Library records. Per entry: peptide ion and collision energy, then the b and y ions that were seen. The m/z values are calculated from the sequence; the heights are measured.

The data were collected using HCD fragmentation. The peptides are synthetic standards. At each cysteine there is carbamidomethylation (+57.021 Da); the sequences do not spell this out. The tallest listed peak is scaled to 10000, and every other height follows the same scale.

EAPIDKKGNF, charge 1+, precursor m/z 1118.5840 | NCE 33
[201.087]=2164 <b2>
[280.129]=3047 <y2>
[298.140]=3025 <b3>
[411.224]=1521 <b4>
[465.246]=9399 <y4>
[526.251]=1881 <b5>
[593.341]=10000 <y5>
[708.367]=5444 <y6>
[782.441]=3528 <b7>
[821.452]=1562 <y7>
[839.462]=2810 <b8>
[918.504]=6875 <y8>
[953.505]=2285 <b9>

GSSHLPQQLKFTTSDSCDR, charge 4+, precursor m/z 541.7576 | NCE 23
[145.061]=184 <b2>
[175.119]=1015 <y1>
[225.592]=704 <y3(2+)>
[269.108]=3904 <y4(2+)>
[290.146]=2377 <y2>
[290.148]=2377 <b6(2+)>
[326.621]=2554 <y5(2+)>
[354.177]=2375 <b7(2+)>
[369.152]=155 <b4>
[370.137]=2727 <y6(2+)>
[418.206]=2554 <b8(2+)>
[420.661]=458 <y7(2+)>
[442.238]=401 <b12(3+)>
[450.177]=6641 <y3>
[474.749]=960 <b9(2+)>
[475.921]=614 <b13(3+)>
[482.236]=2742 <b5>
[504.932]=135 <b14(3+)>
[538.796]=376 <b10(2+)>
[543.274]=1570 <b15(3+)>
[572.285]=972 <b16(3+)>
[608.767]=689 <y10(2+)>
[612.330]=991 <b11(2+)>
[652.236]=10000 <y5>
[662.854]=4192 <b12(2+)>
[665.309]=1736 <y11(2+)>
[673.990]=839 <y17(3+)>
[707.347]=1204 <b7>
[713.378]=4333 <b13(2+)>
[729.338]=1680 <y12(2+)>
[739.268]=6094 <y6>
[756.894]=2094 <b14(2+)>
[814.407]=4280 <b15(2+)>
[835.406]=902 <b8>
[857.923]=307 <b16(2+)>
[948.490]=1678 <b9>
[1076.585]=115 <b10>

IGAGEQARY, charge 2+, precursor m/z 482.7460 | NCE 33
[171.113]=2625 <b2>
[182.081]=145 <y1>
[242.150]=332 <b3>
[269.143]=28 <y4(2+)>
[299.171]=53 <b4>
[333.664]=39 <y5(2+)>
[338.182]=299 <y2>
[362.175]=77 <y6(2+)>
[397.693]=138 <y7(2+)>
[409.219]=710 <y3>
[426.204]=65 <y8(2+)>
[428.214]=37 <b5>
[537.278]=1704 <y4>
[666.321]=781 <y5>
[723.342]=3530 <y6>
[783.411]=27 <b8>
[794.379]=2878 <y7>
[851.401]=10000 <y8>

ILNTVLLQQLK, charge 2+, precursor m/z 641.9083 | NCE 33
[147.113]=713 <y1>
[227.175]=4351 <b2>
[260.197]=567 <y2>
[315.203]=103 <y5(2+)>
[341.218]=1375 <b3>
[371.745]=99 <y6(2+)>
[388.255]=1698 <y3>
[442.266]=930 <b4>
[516.314]=2690 <y4>
[541.334]=950 <b5>
[629.398]=4597 <y5>
[654.419]=191 <b6>
[742.482]=10000 <y6>
[767.503]=77 <b7>
[841.551]=4316 <y7>
[942.598]=3042 <y8>
[1023.620]=101 <b9>
[1056.641]=7397 <y9>
[1169.725]=1279 <y10>

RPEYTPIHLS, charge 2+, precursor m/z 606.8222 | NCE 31
[110.071]=8628 <imm. H>
[219.134]=468 <y2>
[254.161]=203 <b2>
[324.161]=132 <b5(2+)>
[356.193]=1913 <y3>
[372.687]=440 <b6(2+)>
[383.204]=186 <b3>
[429.229]=60 <b7(2+)>
[469.277]=54 <y4>
[497.759]=10000 <b8(2+)>
[528.772]=15 <y9(2+)>
[546.267]=130 <b4>
[554.301]=1851 <b9(2+)>
[566.330]=217 <y5>
[647.315]=1157 <b5>
[667.377]=23 <y6>
[744.367]=113 <b6>
[857.452]=9980 <b7>
[959.483]=36 <y8>
[994.510]=703 <b8>
[1056.536]=82 <y9>

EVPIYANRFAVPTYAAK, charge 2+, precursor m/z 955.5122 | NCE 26
[147.113]=830 <y1>
[218.150]=1346 <y2>
[229.118]=423 <b2>
[289.187]=1099 <y3>
[326.171]=302 <b3>
[439.255]=142 <b4>
[452.250]=840 <y4>
[630.840]=152 <b11(2+)>
[650.351]=7529 <y6>
[654.857]=101 <y12(2+)>
[729.891]=98 <b13(2+)>
[736.388]=516 <y13(2+)>
[749.419]=629 <y7>
[811.422]=127 <b14(2+)>
[820.456]=161 <y8>
[841.457]=10000 <y15(2+)>
[846.941]=447 <b15(2+)>
[882.459]=360 <b16(2+)>
[890.991]=1389 <y16(2+)>
[943.500]=170 <b8>
[967.525]=257 <y9>
[1090.568]=147 <b9>
[1161.605]=662 <b10>
[1237.669]=128 <y11>
[1260.674]=6562 <b11>
[1308.706]=471 <y12>
[1458.774]=315 <b13>
[1471.769]=391 <y13>
[1621.837]=326 <b14>
[1681.906]=385 <y15>
[1692.874]=471 <b15>
[1763.911]=305 <b16>